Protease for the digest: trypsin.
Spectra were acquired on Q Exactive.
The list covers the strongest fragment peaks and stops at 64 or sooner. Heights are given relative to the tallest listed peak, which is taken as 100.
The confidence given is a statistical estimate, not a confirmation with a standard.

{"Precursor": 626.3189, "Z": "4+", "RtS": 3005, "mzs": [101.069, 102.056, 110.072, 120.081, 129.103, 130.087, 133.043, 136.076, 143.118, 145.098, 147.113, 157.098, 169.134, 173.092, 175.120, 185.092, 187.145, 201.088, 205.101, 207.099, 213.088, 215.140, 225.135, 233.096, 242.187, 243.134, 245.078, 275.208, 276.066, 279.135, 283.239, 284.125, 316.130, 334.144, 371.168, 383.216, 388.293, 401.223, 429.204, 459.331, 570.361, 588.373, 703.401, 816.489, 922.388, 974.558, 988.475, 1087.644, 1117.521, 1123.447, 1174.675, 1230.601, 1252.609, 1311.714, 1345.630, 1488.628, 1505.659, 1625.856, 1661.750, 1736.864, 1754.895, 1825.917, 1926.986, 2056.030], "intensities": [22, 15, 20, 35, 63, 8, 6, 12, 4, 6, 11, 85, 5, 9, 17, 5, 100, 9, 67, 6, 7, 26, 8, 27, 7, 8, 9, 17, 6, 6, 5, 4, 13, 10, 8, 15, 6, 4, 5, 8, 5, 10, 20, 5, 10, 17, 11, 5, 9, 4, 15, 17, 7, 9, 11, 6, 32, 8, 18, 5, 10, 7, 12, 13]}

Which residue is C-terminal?
K, that is, lysine.

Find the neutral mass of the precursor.
It is 2501.246 Da, since (m/z − 1.00728) × 4 gives that value.

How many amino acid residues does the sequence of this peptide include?
23 residues.

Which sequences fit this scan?
* TMTIETAEEANHSIGTIDEALKK	high, 99%

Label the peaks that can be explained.
- 102.06: E immonium
- 110.07: H immonium
- 129.10: y_1-H2O
- 130.09: y_1-NH3
- 147.11: y_1
- 205.10: a_2
- 233.10: b_2
- 275.21: y_2
- 316.13: b_3-H2O
- 334.14: b_3
- 388.29: y_3
- 459.33: y_4
- 570.36: y_5-H2O
- 588.37: y_5
- 703.40: y_6
- 816.49: y_7
- 974.56: y_9
- 1087.64: y_10
- 1174.68: y_11
- 1625.86: y_15
- 1754.90: y_16
- 1926.99: y_18
- 2056.03: y_19
Likely also present: NANIDYFGVC[Carbamidomethyl]DLEGNRYDAHR, 4+, precursor 625.54. Ions: y_1 175.12, y_3 383.22, y_8 988.48, y_9 1117.52, y_10 1230.60, y_11 1345.63, y_12 1505.66, y_14 1661.75